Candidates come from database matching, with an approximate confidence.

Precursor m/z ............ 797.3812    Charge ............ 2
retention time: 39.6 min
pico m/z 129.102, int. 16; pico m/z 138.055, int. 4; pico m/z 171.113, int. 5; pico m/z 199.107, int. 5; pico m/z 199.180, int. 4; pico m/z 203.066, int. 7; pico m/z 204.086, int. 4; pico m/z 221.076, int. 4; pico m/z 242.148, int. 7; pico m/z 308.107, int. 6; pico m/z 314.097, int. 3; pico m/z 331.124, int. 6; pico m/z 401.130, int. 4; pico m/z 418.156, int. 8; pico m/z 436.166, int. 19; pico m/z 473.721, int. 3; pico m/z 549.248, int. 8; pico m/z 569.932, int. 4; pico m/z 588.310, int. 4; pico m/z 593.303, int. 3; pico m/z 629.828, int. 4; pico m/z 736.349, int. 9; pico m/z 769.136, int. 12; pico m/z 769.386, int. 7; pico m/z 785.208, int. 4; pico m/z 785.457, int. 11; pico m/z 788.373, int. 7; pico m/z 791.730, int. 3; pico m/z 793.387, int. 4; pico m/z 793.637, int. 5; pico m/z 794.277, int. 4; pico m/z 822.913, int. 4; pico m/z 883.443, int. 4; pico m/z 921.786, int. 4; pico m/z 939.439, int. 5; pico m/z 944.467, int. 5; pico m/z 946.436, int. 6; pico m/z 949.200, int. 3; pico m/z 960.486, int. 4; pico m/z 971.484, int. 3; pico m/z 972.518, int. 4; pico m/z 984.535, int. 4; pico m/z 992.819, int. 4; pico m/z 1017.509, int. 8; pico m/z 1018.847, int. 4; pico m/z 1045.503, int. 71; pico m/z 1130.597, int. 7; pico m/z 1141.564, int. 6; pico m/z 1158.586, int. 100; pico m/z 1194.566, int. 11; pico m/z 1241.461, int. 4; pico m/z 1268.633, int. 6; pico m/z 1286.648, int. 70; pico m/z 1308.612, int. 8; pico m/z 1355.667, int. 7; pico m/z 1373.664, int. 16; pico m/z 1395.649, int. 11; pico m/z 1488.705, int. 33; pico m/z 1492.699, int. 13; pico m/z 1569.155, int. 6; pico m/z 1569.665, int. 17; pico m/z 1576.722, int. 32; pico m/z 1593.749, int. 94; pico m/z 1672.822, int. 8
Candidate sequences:
1) TPSNFNREVIQSDS	0.99
Modifications: none
Elemental formula: C66H104N20O26
Calculated mass: 1592.7431 Da
Mass error: +3.0 ppm
Share of listed intensity explained: 72%
Bonds covered: 10 of 13
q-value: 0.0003
Fragment annotation: a2 = 171.11, b2 = 199.11, y2-H2O = 203.07, y2 = 221.08, int. IQ = 242.15, y3 = 308.11, int. QSD = 331.12, y4-H2O = 418.16, y4 = 436.17, b8^2+ = 473.72, y5 = 549.25, b13-NH3^2+ = 736.35, precursor-H2O^2+ = 788.37, b8 = 946.44, a9 = 1017.51, b9 = 1045.50, a10 = 1130.60, b10-NH3 = 1141.56, b10 = 1158.59, y10 = 1194.57, b11-H2O = 1268.63, b11 = 1286.65, y11 = 1308.61, b12-H2O = 1355.67, b12 = 1373.66, y12 = 1395.65, b13 = 1488.71, y13 = 1492.70, precursor = 1593.75

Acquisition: The sample derives from Bos taurus. Immunopeptidomics of Theileria parva-infected bovine lymphocyte cell lines with defined BoLA genotypes, to identify parasite peptides presented by BoLA-I and BoLA-DR as candidate T-cell antigens. These runs hold BoLA-DR (ILA-21) eluted peptides from individual cell lines, split into pooled odd and even HPLC fractions. The peptides were measured without protease digestion.